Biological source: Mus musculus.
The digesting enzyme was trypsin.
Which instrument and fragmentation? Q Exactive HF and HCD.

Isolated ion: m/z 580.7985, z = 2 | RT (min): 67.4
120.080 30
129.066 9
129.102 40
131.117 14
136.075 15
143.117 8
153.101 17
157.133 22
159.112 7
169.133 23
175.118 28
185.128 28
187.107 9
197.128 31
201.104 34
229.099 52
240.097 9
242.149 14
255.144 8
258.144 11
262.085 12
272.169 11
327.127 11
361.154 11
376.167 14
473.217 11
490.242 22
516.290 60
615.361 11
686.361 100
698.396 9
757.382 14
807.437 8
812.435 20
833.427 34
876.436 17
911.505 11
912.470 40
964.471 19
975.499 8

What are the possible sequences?
VPMFPVPMSR
Assignment confidence: 99%
Other possibilities: none

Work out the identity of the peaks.
mz,ion
686.361,y6
833.427,y7
197.128,b2
120.080,imm(F)
175.118,y1
169.133,a2
490.242,y4
964.471,y8
376.167,y3-NH3
473.217,y4-NH3

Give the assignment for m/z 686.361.
m/z 686.361 = y6; the last 6 residues (PVPMSR), charge 1+.